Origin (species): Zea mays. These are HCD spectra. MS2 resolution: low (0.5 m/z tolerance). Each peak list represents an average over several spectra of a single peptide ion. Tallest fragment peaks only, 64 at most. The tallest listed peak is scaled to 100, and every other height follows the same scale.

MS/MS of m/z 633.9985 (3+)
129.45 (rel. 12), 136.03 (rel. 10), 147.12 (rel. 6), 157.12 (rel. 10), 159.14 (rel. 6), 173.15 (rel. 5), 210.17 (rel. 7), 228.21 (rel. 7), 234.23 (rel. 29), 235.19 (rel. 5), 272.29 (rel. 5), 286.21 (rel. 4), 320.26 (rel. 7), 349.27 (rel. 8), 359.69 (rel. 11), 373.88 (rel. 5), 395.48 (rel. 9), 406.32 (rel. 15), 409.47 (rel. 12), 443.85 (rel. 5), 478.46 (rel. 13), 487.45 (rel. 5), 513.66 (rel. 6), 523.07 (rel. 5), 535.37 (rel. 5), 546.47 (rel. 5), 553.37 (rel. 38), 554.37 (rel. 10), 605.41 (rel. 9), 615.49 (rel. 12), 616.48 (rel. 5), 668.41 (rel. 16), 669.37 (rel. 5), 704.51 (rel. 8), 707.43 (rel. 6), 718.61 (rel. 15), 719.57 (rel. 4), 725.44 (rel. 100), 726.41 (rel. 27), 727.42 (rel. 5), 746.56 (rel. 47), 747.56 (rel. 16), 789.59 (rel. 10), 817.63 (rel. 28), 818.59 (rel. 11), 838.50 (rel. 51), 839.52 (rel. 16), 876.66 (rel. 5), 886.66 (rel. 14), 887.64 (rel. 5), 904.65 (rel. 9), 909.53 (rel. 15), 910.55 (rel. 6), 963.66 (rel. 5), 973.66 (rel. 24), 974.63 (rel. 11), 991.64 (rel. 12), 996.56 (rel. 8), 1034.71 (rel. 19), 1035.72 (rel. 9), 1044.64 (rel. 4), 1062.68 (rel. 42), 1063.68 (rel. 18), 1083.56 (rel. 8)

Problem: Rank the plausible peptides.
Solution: LRLYSIASSALGDFGDSK [99%]

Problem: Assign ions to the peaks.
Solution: {"y7": 725.44, "y8": 838.50, "b6": 746.56, "b10": 1062.68, "y5": 553.37, "y2": 234.23, "b7": 817.63, "y7 iso1": 726.41, "b9-H2O": 973.66, "b10 iso1": 1063.68, "y6": 668.41, "y8 iso1": 839.52, "b6 iso1": 747.56, "y9": 909.53, "y4": 406.32, "b8-H2O": 886.66, "b7++": 409.47, "b9": 991.64, "b5-H2O": 615.49, "b7 iso1": 818.59, "b9-H2O iso1": 974.63, "y5 iso1": 554.37, "a7": 789.59, "b8": 904.65, "y11": 1083.56, "y3": 349.27, "y10": 996.56, "y7-H2O": 707.43, "y9 iso1": 910.55, "y1": 147.12, "b4": 546.47, "y6 iso1": 669.37, "b10-H2O++": 523.07, "b9-H2O++": 487.45, "a8": 876.66, "b6++": 373.88, "y5-H2O": 535.37, "b10-H2O": 1044.64}

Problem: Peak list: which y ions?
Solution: y1, y2, y3, y4, y5, y6, y7, y8, y9, y10 and y11.